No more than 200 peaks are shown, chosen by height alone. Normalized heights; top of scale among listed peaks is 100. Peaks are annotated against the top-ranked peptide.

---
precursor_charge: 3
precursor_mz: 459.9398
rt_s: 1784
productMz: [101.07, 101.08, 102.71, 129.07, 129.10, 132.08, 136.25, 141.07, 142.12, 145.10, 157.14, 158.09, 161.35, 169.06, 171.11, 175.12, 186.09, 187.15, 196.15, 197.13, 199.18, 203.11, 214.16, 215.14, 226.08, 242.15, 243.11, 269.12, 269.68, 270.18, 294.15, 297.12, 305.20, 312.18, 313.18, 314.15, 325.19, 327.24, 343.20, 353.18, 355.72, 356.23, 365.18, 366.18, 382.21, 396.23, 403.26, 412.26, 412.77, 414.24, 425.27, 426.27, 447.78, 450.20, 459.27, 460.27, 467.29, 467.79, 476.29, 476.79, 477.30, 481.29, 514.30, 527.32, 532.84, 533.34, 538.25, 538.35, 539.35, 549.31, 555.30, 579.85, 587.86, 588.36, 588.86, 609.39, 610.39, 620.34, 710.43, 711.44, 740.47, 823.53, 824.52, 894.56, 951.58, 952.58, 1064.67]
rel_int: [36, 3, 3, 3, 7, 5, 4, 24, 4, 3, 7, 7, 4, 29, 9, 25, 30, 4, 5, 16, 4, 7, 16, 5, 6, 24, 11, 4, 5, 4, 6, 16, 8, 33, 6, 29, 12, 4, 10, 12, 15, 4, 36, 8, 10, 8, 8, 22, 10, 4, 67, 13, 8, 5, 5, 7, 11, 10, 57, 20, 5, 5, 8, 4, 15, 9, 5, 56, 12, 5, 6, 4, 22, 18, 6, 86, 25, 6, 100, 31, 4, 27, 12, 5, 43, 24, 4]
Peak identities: 101.07 imm(Q), 129.07 internal-GA, 158.09 a2, 169.06 b2-NH3, 171.11 internal-IG, 175.12 y1, 186.09 b2, 187.15 internal-LT-CO, 197.13 internal-LT-H2O, 214.16 internal-QI-CO, 215.14 internal-LT, 242.15 internal-QI, 243.11 internal-NQ, 269.68 y4²⁺, 297.12 b3-NH3, 305.20 y5²⁺, 312.18 y2, 313.18 y2 M+1, 314.15 b3, 343.20 internal-GALT, 355.72 y6²⁺, 356.23 y6²⁺ M+1, 403.26 y7-H2O²⁺, 412.26 y7²⁺, 412.77 y7²⁺ M+1, 425.27 y3, 426.27 y3 M+1, 447.78 y8²⁺, 467.29 y9-H2O²⁺, 476.29 y9²⁺, 476.79 y9²⁺ M+1, 477.30 y9²⁺ M+2, 532.84 y10²⁺, 533.34 y10²⁺ M+1, 538.35 y4, 539.35 y4 M+1, 555.30 b6, 587.86 y11-H2O²⁺, 588.36 y11-H2O²⁺ M+1, 588.86 y11-H2O²⁺ M+2, 609.39 y5, 610.39 y5 M+1, 710.43 y6, 711.44 y6 M+1, 823.53 y7, 894.56 y8, 951.58 y9, 952.58 y9 M+1, 1064.67 y10
Assignment: ANQIGALTAILHR - confident, 99%
Modifications: none
Monoisotopic mass: 1376.7888 Da
Cleavages seen: 11 of 12
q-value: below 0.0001
Source protein: Metal-dependent carboxypeptidase (C3Y92_08940, A0A4P6HLB2)
Location: 44-56

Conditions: Experimental condition: material: cells; genotype: wild type; treatment: electron donor: ethanol; dose: 20 mM; medium: sulfate basal medium with cobalt and vitamin B12; time: mid-exponential phase. The peptides result from digestion with trypsin. Fragment spectra were generated by HCD and measured on Orbitrap Exploris 480.